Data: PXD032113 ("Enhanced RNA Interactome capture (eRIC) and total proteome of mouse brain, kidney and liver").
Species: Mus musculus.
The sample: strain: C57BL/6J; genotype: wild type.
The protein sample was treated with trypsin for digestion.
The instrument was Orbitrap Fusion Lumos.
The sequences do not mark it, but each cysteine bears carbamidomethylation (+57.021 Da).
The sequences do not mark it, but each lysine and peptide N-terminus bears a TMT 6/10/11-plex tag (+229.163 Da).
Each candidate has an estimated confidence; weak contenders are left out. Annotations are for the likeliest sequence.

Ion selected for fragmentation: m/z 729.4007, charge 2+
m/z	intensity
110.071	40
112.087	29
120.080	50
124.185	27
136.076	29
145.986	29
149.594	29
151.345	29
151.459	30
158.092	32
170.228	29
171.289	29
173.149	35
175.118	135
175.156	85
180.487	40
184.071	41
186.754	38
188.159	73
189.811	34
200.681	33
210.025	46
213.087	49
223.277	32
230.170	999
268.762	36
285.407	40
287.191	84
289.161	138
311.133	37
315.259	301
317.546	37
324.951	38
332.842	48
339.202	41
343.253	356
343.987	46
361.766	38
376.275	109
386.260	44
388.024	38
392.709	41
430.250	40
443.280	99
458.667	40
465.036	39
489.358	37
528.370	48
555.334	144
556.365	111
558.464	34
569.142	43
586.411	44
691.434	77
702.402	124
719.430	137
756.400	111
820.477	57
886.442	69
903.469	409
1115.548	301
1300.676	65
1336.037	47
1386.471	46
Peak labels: immonium R-NH3 = 112.09, immonium F = 120.08, y1-NH3 = 158.09, y1 = 175.12, intact tag = 230.17, y2 = 289.16, a1 = 315.26, int(PLQ) = 339.20, b1 = 343.25, b3 = 555.33, b4 = 702.40, y6 = 756.40, y7-NH3 = 886.44, y7 = 903.47, y9 = 1115.55
Interpretation: LPDFPLQENR
Match confidence: 95%
Not ruled out: none close
Modified residues: only the fixed ones; Elemental formula: C63[13C]4H105N16[15N]O19; Mass error: -0.6 ppm; Share of listed intensity explained: 58%; Bond coverage: 5 of 9; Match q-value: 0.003; Protein match: Zinc finger FYVE domain-containing protein 16 (Zfyve16, Q80U44); Position in protein: 323-332; Stretches of unproven order: P2-D3, P5-E8